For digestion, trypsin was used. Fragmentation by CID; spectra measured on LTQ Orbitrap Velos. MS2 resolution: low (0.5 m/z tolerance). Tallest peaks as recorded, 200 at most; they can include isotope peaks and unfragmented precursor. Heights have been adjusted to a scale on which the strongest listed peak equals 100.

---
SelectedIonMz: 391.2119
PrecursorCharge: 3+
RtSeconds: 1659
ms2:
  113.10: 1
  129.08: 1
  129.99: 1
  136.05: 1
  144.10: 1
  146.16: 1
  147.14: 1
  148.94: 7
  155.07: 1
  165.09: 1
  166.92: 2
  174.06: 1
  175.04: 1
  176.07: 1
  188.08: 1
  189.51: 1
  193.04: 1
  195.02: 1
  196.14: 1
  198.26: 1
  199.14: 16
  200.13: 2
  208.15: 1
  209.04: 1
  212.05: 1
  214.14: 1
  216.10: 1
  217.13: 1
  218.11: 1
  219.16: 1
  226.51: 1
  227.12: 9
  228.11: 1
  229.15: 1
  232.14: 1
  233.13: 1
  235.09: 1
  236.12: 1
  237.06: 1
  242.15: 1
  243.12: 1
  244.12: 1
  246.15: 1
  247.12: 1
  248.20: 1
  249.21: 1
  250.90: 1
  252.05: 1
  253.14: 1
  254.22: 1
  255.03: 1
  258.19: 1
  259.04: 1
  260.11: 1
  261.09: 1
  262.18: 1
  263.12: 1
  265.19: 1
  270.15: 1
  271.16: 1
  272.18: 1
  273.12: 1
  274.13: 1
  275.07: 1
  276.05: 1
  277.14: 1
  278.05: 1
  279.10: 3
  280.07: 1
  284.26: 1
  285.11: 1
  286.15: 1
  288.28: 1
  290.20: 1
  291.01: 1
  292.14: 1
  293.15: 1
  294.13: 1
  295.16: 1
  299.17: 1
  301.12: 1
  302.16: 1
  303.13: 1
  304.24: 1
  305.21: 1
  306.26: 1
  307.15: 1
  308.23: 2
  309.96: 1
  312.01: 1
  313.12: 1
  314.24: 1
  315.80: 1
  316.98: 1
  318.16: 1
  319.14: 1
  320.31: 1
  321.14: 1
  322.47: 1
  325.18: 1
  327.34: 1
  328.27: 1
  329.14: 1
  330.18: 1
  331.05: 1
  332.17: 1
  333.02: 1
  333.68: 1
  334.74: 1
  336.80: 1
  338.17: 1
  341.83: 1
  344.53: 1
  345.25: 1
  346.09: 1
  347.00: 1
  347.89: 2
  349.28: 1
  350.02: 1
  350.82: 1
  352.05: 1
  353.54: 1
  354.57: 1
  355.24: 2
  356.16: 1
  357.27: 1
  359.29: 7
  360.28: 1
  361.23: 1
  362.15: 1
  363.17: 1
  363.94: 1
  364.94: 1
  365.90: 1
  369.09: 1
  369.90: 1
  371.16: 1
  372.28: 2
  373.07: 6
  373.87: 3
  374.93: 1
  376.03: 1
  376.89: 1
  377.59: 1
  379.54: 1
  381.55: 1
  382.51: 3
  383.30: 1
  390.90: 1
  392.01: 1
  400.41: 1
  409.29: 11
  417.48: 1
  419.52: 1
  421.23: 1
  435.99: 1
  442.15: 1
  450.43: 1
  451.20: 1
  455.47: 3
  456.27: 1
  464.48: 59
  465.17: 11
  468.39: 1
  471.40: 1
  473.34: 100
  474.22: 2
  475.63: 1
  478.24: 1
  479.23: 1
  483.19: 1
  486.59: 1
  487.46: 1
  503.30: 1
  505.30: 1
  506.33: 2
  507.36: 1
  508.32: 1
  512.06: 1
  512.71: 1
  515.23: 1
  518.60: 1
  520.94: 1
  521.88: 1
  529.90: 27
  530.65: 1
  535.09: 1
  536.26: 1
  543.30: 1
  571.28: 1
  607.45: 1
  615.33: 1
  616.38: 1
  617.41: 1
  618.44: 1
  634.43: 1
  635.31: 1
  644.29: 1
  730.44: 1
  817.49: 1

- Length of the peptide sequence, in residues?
  Residue count: 10.

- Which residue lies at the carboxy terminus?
  Arginine, symbol R.

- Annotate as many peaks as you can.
    409.29 y7^2
  473.34 y8^2
  529.90 y9^2
  227.12 b2
  279.10 b5^2
  464.48 y8-H2O^2
  465.17 y8-NH3^2
  199.14 a2

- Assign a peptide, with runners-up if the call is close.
  IIQSDHGFVR - 99%

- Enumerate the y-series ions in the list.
  y7, y8 and y9.

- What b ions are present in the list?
  b2 and b5.